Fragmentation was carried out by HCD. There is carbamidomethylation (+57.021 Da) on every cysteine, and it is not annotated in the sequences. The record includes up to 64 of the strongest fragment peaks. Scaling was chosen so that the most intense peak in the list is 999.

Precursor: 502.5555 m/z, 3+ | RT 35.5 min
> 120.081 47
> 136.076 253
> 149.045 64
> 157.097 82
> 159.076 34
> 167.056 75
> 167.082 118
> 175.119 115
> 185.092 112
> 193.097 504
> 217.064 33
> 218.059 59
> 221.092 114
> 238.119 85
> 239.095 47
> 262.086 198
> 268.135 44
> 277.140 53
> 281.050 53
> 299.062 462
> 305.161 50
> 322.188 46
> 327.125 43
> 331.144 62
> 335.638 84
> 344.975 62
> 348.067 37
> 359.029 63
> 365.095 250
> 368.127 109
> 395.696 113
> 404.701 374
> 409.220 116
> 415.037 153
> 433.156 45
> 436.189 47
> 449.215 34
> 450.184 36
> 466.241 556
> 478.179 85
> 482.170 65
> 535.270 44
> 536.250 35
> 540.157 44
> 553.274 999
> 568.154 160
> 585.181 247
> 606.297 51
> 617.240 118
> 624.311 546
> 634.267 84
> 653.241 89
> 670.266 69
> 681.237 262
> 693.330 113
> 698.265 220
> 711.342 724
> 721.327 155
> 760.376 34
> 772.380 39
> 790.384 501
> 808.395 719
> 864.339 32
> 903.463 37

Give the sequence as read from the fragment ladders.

Given a precursor m/z of 502.5555 and a charge of 3+, the neutral mass equals 1504.645 Da.

y series (read from the C-terminus; start 19.018, water plus a proton):
y1 175.119: +156.101 = R
y2 322.188: +147.069 = F
y3 409.220: +87.032 = S
y4 466.241: +57.021 = G
y5 553.274: +87.033 = S
y6 624.311: +71.037 = A
y7 711.342: +87.031 = S
y8 808.395: +97.053 = P
What remains between the final y ion and the whole peptide (MH+)? 697.26 = an unassigned stretch

b ladder, read from the N-terminal end, beginning with a proton (1.007):
b? 585.181: +584.174 = an unassigned stretch
b? 698.265: +113.084 = L/I

These steps get as far as <584.174>LPSASGSFR, leaving the gaps open. Leu and Ile weigh the same, so both are written L.

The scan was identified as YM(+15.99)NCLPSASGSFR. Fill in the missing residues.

The gap of 584.174 is YM(+15.99)NC(+57.02), calculated 584.172.
The peptide's calculated mass is 1504.644 Da.

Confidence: almost certain, 99%
Fragment ions:
- 120.081: immonium F
- 136.076: immonium Y
- 157.097: internal-PS-28
- 159.076: internal-SA
- 167.082: internal-PS-18
- 175.119: y1
- 185.092: internal-PS
- 262.086: internal-M(+15.99)N
- 268.135: y5-18^2+
- 277.140: y5^2+
- 305.161: y2-17
- 322.188: y2
- 395.696: y8-18^2+
- 404.701: y8^2+
- 409.220: y3
- 449.215: y4-17
- 466.241: y4
- 536.250: y5-17
- 553.274: y5
- 568.154: b4-17
- 585.181: b4
- 606.297: y6-18
- 624.311: y6
- 634.267: b5-64
- 670.266: a5
- 681.237: b5-17
- 693.330: y7-18
- 698.265: b5
- 711.342: y7
- 790.384: y8-18
- 808.395: y8
- 864.339: b7-18
- 903.463: y9-18